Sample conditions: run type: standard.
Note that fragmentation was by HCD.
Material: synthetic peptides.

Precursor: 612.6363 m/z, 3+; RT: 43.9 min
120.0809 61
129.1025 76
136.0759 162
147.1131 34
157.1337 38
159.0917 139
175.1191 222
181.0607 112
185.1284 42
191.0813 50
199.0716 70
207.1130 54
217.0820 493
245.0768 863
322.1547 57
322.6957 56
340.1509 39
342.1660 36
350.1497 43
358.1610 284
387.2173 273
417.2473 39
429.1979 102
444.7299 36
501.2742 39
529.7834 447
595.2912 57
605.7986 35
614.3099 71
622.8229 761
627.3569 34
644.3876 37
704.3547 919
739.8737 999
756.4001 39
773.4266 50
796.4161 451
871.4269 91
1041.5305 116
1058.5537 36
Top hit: DELAYWGIDEARLER
Confidence: confident
Modified residues: none
Bond coverage: 11 of 14
Precursor neutral mass: 1834.887 Da
Residues the ladder does not order: D1-E2, A11-R12, L13-E14
Marked peaks:
136.0759,imm. Y
157.1337,int(LA-CO)
159.0917,imm. W
175.1191,y1
185.1284,int(LA)
217.0820,a2
245.0768,b2
322.1547,int(YW-CO)
322.6957,y5++
340.1509,b3-H2O
350.1497,int(YW)
358.1610,b3
387.2173,y6++
417.2473,y3
429.1979,b4
444.7299,y7++
501.2742,y8++
529.7834,y9++
614.3099,y10-NH3++
622.8229,y10++
627.3569,y5-NH3
644.3876,y5
704.3547,y11++
739.8737,y12++
756.4001,y6-NH3
773.4266,y6
796.4161,y13++
871.4269,y7-NH3
1041.5305,y9-NH3
1058.5537,y9